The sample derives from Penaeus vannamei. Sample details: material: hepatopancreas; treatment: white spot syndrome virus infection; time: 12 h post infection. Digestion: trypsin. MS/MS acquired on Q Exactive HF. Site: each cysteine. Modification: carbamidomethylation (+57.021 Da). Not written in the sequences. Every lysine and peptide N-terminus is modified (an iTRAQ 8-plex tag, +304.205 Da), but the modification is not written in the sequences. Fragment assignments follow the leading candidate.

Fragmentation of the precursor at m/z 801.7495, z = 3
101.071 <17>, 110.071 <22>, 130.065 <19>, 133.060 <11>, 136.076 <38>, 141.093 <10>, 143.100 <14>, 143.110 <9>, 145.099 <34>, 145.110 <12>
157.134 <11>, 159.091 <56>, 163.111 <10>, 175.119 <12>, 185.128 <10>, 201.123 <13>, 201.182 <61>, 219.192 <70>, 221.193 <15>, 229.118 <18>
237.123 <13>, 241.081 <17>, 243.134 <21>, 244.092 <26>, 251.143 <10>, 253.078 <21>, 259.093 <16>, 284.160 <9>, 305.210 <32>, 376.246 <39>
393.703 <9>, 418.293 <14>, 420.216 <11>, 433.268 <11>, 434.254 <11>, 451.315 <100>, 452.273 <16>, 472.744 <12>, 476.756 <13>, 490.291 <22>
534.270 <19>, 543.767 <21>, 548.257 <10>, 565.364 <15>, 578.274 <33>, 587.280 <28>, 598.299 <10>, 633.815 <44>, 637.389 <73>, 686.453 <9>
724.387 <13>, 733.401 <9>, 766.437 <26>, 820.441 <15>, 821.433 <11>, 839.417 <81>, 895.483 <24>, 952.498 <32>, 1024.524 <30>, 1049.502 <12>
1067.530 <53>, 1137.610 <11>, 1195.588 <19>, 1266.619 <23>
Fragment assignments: 451.315 [y1 +K]; 637.389 [y2 +W]; 766.437 [y3 +E]; 895.483 [y4 +E]; 1024.524 [y5 +E]; 1137.610 [y6 +L]; 376.246 [b1 +A]; 433.268 [b2 +G]; 490.291 [b3 +G]; 724.387 [b5 +FS]; 839.417 [b6 +D]; 952.498 [b7 +L]; 1067.530 [b8 +D]; 1195.588 [b9 +Q]; 1266.619 [b10 +A]; 1049.502 [b8-H2O]; 157.134 [AL-CO internal]; 185.128 [AL internal]; 201.123 [DL-CO internal]; 229.118 [DL internal]; 241.081 [EE-H2O internal]; 243.134 [LE internal]; 244.092 [DQ internal]; 259.093 [EE internal]; 101.071 [immonium Q]; 159.091 [immonium W]; 305.210 [whole tag]
Rank 1: AGGFSDLDQALEEEWK
Estimated confidence: confident
Modifications: only the fixed ones
Chemical formula: C93[13C]14H163N25[15N]2O35
Theoretical neutral mass: 2402.2215 Da
Share of listed intensity explained: 53%
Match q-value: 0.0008
Taxon: Penaeus vannamei